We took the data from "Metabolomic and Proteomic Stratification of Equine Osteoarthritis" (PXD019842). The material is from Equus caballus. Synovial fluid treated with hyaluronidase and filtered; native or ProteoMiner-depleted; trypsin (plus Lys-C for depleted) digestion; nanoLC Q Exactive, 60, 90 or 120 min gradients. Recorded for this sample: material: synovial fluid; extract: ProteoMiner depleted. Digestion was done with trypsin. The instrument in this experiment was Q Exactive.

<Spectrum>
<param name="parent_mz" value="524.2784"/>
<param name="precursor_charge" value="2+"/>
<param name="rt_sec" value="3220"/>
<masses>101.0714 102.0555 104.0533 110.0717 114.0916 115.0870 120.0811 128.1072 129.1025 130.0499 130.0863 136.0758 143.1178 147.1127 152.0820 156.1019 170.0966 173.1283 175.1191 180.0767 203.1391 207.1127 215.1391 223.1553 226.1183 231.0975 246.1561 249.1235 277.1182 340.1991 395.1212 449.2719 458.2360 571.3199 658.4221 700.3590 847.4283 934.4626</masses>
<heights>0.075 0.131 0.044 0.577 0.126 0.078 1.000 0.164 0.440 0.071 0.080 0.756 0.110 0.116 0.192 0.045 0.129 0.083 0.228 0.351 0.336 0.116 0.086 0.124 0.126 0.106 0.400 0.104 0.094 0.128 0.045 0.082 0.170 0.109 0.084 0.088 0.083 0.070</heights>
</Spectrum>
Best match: LSFELPDAR [near certain, 99%]
Bonds covered: 7 of 8; Precursor neutral mass: 1046.542 Da
Matched peaks: 102.0555 (immonium E); 120.0811 (immonium F); 173.1283 (a2); 175.1191 (y1); 246.1561 (y2); 458.2360 (y4); 571.3199 (y5); 700.3590 (y6); 847.4283 (y7); 934.4626 (y8)